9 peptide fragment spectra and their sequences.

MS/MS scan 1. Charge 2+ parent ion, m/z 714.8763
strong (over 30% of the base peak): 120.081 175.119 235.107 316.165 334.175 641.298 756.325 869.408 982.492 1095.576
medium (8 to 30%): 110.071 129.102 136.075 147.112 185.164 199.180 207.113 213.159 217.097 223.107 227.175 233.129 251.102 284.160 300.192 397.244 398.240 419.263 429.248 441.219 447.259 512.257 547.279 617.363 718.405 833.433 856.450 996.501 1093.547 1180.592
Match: FSVIILDEAHER
Est. probability: 0.99
Fragment assignments: y1 +R = 175.119; y3 +HE = 441.219; y4 +A = 512.257; y5 +E = 641.298; y6 +D = 756.325; y7 +L = 869.408; y8 +I = 982.492; y9 +I = 1095.576; b2 +FS = 235.107; b3 +V = 334.175; b4 +I = 447.259; b2-H2O = 217.097; b3-H2O = 316.165; b4-H2O = 429.248; a2 = 207.113; a4 = 419.263; internal-VI-CO = 185.164; internal-II-CO = 199.180; internal-VI = 213.159; internal-II = 227.175; internal-SVI = 300.192; imm(H) = 110.071; imm(F) = 120.081

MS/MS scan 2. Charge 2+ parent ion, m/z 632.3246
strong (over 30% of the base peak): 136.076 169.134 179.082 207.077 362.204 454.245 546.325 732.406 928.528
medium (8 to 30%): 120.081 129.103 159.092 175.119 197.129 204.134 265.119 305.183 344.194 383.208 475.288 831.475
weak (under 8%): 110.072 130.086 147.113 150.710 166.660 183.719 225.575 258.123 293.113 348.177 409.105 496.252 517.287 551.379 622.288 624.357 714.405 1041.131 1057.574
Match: [Carbamyl]-YEPVWAIGTGK
Est. probability: 0.99
Fragment assignments: y1 +K = 147.113; y2 +G = 204.134; y3 +T = 305.183; y4 +G = 362.204; y5 +I = 475.288; y6 +A = 546.325; y7 +W = 732.406; y8 +V = 831.475; y9 +P = 928.528; y10 +E = 1057.574; b1 +[Carbamyl]-Y = 207.077; y1-H2O = 129.103; y1-NH3 = 130.086; y4-H2O = 344.194; a1 = 179.082; internal-PV-CO = 169.134; internal-PV = 197.129; internal-WA = 258.123; internal-PVW = 383.208; internal-PVWA = 454.245; internal-PVWAIG = 624.357; imm(Y) = 136.076; imm(W) = 159.092

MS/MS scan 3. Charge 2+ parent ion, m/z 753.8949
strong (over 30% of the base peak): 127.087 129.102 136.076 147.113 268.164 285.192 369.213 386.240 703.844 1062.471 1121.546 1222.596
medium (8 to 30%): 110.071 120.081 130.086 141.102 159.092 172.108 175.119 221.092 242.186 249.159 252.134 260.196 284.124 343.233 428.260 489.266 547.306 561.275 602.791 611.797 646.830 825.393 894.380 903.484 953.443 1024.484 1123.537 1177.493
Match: [Carbamyl]-LKTPAQYDASELK
Est. probability: 0.99
Fragment assignments: y1 +K = 147.113; y2 +L = 260.196; y5 +ASE = 547.306; y7 +YD = 825.393; y8 +Q = 953.443; y9 +A = 1024.484; y10 +P = 1121.546; y10²⁺ = 561.275; y11 +T = 1222.596; y11²⁺ = 611.797; b2 +[Carbamyl]-LK = 285.192; b3 +T = 386.240; y1-NH3 = 130.086; y2-H2O = 242.186; y11-H2O²⁺ = 602.791; b2-NH3 = 268.164; b3-NH3 = 369.213; a1 = 129.102; imm(Y) = 136.076

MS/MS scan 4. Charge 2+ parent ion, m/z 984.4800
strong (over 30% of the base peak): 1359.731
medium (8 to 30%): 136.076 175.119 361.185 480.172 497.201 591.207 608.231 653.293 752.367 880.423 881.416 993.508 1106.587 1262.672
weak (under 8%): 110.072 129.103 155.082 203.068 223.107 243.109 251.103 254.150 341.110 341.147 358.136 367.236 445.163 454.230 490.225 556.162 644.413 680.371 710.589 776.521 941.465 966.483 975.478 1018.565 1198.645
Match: YSDNQPGVLIQVYEGER picked at isotope +1
Est. probability: 0.90
Fragment assignments: y1 +R = 175.119; y3 +GE = 361.185; y4 +E = 490.225; y5 +Y = 653.293; y6 +V = 752.367; y7 +Q = 880.423; y8 +I = 993.508; y9 +L = 1106.587; y11 +GV = 1262.672; y12 +P = 1359.731; y12²⁺ = 680.371; b2 +YS = 251.103; b4 +DN = 480.172; b5 +Q = 608.231; b5-NH3 = 591.207; a2 = 223.107; parent-NH3²⁺ = 975.478; internal-PG = 155.082; internal-SD = 203.068; internal-NQ = 243.109; internal-PGV = 254.150; internal-DNQ = 358.136; internal-PGVL = 367.236; imm(Y) = 136.076

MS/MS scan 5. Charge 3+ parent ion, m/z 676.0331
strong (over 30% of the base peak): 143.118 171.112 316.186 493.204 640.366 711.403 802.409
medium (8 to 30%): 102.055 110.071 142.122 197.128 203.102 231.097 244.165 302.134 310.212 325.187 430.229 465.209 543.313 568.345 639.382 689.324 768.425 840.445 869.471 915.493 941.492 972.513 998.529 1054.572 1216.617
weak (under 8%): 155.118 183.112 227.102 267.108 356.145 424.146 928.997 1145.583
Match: VAPEEHPVLLTEAPLN[Deamidated]PKA
Est. probability: 0.90
Fragment assignments: y4 = 430.229; y5 +L = 543.313; y6 +P = 640.366; y7 +A = 711.403; y8 +E = 840.445; y9 +T = 941.492; y10 +L = 1054.572; b2 +VA = 171.112; b9 = 972.513; a2 = 143.118; internal-PV = 197.128; internal-TE-CO = 203.102; internal-PE = 227.102; internal-TE = 231.097; internal-EH = 267.108; internal-TEA = 302.134; internal-PVL = 310.212; internal-PEE = 356.145; internal-PEEH = 493.204; internal-PEEHPV = 689.324; imm(E) = 102.055; imm(H) = 110.071

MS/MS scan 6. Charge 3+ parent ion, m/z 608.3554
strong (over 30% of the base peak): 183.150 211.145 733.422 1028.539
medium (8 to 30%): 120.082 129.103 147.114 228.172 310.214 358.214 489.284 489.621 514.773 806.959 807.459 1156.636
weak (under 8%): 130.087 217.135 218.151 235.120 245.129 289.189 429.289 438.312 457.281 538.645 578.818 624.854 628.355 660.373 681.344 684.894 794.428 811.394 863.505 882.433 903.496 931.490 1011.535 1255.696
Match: PLFPLVKPHINFMAAK
Est. probability: 0.99
Fragment assignments: y1 +K = 147.114; y2 +A = 218.151; y3 +A = 289.189; y6 +NFM = 681.344; y7 +I = 794.428; y8 +H = 931.490; y9 +P = 1028.539; y9²⁺ = 514.773; y10 +K = 1156.636; y10²⁺ = 578.818; y11 +V = 1255.696; y11²⁺ = 628.355; y12²⁺ +L = 684.894; y13²⁺ +P = 733.422; y13³⁺ = 489.284; y14²⁺ +F = 806.959; y15²⁺ +L = 863.505; b2 +PL = 211.145; b3 +F = 358.214; y1-H2O = 129.103; y1-NH3 = 130.087; a2 = 183.150; internal-FP-CO = 217.135; internal-VK = 228.172; internal-PH = 235.120; internal-FP = 245.129; internal-PLV = 310.214; internal-PLVK = 438.312; internal-FPLV = 457.281; imm(F) = 120.082; y13³⁺ isotope = 489.621; y14²⁺ isotope = 807.459

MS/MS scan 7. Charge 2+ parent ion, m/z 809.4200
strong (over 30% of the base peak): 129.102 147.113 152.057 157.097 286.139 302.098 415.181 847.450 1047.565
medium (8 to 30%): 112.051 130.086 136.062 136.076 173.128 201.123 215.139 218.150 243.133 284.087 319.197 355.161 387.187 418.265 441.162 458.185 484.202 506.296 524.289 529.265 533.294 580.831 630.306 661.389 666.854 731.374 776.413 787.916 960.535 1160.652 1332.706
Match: [Carbamyl]-LEGDLSLADKDVTAK
Est. probability: 0.99
Fragment assignments: y1 +K = 147.113; y2 +A = 218.150; y3 +T = 319.197; y4 +V = 418.265; y5 +D = 533.294; y6 +K = 661.389; y7 +D = 776.413; y8 +A = 847.450; y9 +L = 960.535; y10 +S = 1047.565; y10²⁺ = 524.289; y11 +L = 1160.652; y11²⁺ = 580.831; y13 +GD = 1332.706; y13²⁺ = 666.854; y14²⁺ +E = 731.374; b1 +[Carbamyl]-L = 157.097; b2 +E = 286.139; b4 +GD = 458.185; y1-NH3 = 130.086; y2-NH3 = 201.123; a1 = 129.102; internal-EGD-H2O = 284.087; internal-EGD = 302.098; internal-SLAD = 387.187; internal-EGDL = 415.181

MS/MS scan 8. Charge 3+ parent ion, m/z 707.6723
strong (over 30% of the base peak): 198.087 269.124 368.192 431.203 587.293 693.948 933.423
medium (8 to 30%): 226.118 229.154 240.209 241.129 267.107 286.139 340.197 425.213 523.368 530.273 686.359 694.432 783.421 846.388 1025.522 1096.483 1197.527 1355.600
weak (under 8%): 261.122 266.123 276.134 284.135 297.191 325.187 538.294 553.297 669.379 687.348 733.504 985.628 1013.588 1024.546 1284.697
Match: [Carbamyl]-GPAVGIDLGTTYSC[Carbamidomethyl]VGVFQH
Est. probability: 0.99
Fragment assignments: y2 +QH = 284.135; y3 +F = 431.203; y4 +V = 530.273; y5 +G = 587.293; y6 +V = 686.359; y7 +C[Carbamidomethyl] = 846.388; y8 +S = 933.423; y9 +Y = 1096.483; y10 +T = 1197.527; y12 +GT = 1355.600; b2 +[Carbamyl]-GP = 198.087; b3 +A = 269.124; b4 +V = 368.192; b5 +G = 425.213; b6 +I = 538.294; b11 = 1025.522; y2-H2O = 266.123; y2-NH3 = 267.107; a3 = 241.129; a4 = 340.197; internal-FQ = 276.134; internal-GID = 286.139; internal-PAVG = 325.187; internal-PAVGID = 553.297

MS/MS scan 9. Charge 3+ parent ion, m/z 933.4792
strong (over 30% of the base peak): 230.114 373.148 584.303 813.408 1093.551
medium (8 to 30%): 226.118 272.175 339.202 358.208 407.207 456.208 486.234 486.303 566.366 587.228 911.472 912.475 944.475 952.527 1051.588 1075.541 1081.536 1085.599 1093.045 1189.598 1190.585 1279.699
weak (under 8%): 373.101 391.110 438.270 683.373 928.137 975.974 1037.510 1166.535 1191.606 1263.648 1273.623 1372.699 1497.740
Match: GEWIKPGAIVIDC[Carbamidomethyl]GINYVPDDKKPN
Est. probability: 0.99
Fragment assignments: y2 +PN = 230.114; y3 +K = 358.208; y4 +K = 486.303; y7 +PDD = 813.408; y7²⁺ = 407.207; y8 +V = 912.475; y9 +Y = 1075.541; y10 +N = 1189.598; y20²⁺ = 1093.045; b3 +GEW = 373.148; b4 +I = 486.234; b9 = 952.527; b10 +V = 1051.588; b12 +ID = 1279.699; y5-NH3 = 584.303; internal-PGA = 226.118; internal-PGAI = 339.202; internal-PGAIV = 438.270; internal-PDDK = 456.208; y20²⁺ isotope = 1093.551

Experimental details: Biological source: Homo sapiens. The fragments were produced by HCD.